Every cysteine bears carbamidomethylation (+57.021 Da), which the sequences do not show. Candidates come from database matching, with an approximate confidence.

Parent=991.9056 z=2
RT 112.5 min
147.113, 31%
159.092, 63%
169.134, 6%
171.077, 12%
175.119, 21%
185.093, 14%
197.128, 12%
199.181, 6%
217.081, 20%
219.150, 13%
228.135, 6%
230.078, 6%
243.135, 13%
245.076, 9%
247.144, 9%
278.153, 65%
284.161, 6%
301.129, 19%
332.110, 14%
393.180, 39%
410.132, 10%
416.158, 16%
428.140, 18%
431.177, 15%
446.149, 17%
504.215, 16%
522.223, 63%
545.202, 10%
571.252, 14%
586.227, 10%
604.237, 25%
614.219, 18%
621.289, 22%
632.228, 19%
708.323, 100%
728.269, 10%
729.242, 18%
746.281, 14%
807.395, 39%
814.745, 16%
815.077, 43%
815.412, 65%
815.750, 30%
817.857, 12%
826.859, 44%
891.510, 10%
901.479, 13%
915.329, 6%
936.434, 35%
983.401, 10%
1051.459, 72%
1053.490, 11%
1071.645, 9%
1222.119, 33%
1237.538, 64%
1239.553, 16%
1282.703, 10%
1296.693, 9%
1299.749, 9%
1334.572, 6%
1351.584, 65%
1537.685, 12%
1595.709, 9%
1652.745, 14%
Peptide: TDDGGWNWDEVSVEDMK (almost certain)
Calculated monoisotopic mass: 1981.8000 Da
Precursor mass error: -1.7 ppm
Intensity explained: 64%
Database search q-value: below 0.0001
Source protein: ZU5 domain-containing protein (NEMVEDRAFT_v1g92223, A7RSW5)
Fragment matches: y1 (147.113), y2 (278.153), y3 (393.180), y4 (522.223), y5 (621.289), y6 (708.323), y7 (807.395), y8 (936.434), y9 (1051.459), y10 (1237.538), y11 (1351.584), b2 (217.081), b3 (332.110), b5 (446.149), b6 (632.228), b7 (746.281), y4-H2O (504.215), b5-H2O (428.140), b6-H2O (614.219), b7-H2O (728.269), b7-NH3 (729.242), b8-NH3 (915.329), a6 (604.237), precursor-NH3^2+ (983.401), int DGG (230.078), int DE (245.076), int WN (301.129), int NWD (416.158), int DEVS (431.177), int NWDE (545.202), immonium W (159.092)

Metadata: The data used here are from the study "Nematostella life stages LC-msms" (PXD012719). The sample material stems from Nematostella vectensis. The proteins underwent trypsin digestion. Spectra were recorded on Q Exactive using HCD fragmentation.